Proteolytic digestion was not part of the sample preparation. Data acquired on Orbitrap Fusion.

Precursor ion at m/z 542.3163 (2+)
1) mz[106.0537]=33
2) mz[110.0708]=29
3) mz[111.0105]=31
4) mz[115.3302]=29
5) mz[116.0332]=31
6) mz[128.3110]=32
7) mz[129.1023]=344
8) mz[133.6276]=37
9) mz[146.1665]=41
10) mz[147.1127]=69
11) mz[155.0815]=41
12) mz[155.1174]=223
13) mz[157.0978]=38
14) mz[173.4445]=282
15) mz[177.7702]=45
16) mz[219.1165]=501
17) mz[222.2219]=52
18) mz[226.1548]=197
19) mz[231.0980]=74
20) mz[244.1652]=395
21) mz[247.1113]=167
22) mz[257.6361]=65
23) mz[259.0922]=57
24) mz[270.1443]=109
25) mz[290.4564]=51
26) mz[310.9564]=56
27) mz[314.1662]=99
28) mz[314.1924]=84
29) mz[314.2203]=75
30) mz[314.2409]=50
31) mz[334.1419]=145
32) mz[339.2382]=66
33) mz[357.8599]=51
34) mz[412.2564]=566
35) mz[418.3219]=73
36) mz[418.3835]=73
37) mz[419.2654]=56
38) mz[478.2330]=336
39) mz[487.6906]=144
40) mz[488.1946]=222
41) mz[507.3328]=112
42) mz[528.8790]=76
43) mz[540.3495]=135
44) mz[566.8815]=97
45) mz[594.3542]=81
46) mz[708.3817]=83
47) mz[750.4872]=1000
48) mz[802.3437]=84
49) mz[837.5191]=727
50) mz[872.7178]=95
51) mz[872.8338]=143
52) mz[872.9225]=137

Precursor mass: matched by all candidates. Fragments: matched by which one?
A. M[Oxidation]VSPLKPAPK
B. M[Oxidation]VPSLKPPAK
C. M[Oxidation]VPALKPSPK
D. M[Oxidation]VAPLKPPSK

A
b and y ions matched: 9 for A, 6 for B, 5 for C and 4 for D.

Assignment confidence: 99%
Peak labels: 129.1023 y1-H2O | 147.1127 y1 | 219.1165 a2 | 226.1548 y2-H2O | 244.1652 y2 | 247.1113 b2 | 270.1443 b3-CH4SO | 334.1419 b3 | 339.2382 int PLK | 412.2564 y4 | 419.2654 y8(2+) | 507.3328 int PLKPA | 540.3495 y5 | 750.4872 y7 | 837.5191 y8